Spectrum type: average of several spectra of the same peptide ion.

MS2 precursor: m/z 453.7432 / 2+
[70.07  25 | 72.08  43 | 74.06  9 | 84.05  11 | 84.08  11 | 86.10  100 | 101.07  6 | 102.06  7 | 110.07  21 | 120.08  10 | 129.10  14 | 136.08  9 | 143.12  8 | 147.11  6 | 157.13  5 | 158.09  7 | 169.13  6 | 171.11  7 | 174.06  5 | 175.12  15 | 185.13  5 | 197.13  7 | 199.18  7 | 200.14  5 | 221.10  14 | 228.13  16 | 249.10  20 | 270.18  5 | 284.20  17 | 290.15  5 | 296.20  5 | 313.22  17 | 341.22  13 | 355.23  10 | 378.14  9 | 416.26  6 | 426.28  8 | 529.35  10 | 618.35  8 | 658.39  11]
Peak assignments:
175.12 → y1 +R
416.26 → y3 +QL
529.35 → y4 +L
658.39 → y5 +E
249.10 → b2 +Q(-17.03)H
378.14 → b3 +E
158.09 → y1-NH3
84.05 → a1
221.10 → a2
355.23 → internal LQL
86.10 → imm L/I
101.07 → imm Q
102.06 → imm E
110.07 → imm H
Peptide: Q(-17.03)HELQLR (confidence 99%)
Modified residues: cyclisation to pyroglutamate on Q1
Elemental formula: C39H63N13O12
Calculated mass: 905.4719 Da
Bonds covered: 4 of 6
Protein match: Translocation and assembly module subunit TamB (tamB, P39321)
Position in protein: 637-643
Species: Escherichia coli

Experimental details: Sample origin: Escherichia coli. Fragmentation method: HCD.